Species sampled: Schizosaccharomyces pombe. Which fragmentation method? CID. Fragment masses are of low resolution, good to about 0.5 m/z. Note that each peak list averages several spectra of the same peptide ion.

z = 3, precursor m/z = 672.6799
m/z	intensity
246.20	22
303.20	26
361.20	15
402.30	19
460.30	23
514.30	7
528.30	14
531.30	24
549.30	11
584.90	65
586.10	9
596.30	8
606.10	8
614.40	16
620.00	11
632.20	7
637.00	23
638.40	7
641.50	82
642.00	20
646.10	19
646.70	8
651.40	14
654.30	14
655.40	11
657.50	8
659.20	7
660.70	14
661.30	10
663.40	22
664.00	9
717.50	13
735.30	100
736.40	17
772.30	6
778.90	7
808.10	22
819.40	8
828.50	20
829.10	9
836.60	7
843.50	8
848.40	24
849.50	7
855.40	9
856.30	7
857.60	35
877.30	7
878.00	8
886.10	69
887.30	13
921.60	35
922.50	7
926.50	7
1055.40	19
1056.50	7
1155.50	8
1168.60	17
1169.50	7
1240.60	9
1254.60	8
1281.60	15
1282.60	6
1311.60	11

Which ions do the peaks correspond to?
y2 (246.20), y3 (303.20), b3 (361.20), y4 (402.30), b4 (460.30), b5-NH3 (514.30), b10²⁺ (528.30), b5 (531.30), y5 (549.30), b11²⁺ (584.90), b12²⁺ (641.50), y6-NH3 (661.30), y7 (735.30), y7 M+1 (736.40), y15²⁺ (778.90), b15²⁺ (808.10), y16²⁺ (828.50), y8 (848.40), y8 M+1 (849.50), b8 (855.40), b16²⁺ (857.60), y17²⁺ (878.00), b17²⁺ (886.10), b18²⁺ (921.60), b9 (926.50), b10 (1055.40), b10 M+1 (1056.50), b11 (1168.60), b11 M+1 (1169.50), b12 (1281.60), b12 M+1 (1282.60)

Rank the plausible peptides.
M(ox)NVVAPNLAELIGEM(ox)VGAR
Reliability: 0.99

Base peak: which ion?
The ion y7 accounts for m/z 735.30: the last 7 residues (GEMVGAR), charge 1+.

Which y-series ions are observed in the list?
y2, y3, y4, y5, y7, y8, y15, y16 and y17.

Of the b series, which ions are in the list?
b3, b4, b5, b8, b9, b10, b11, b12, b15, b16, b17 and b18.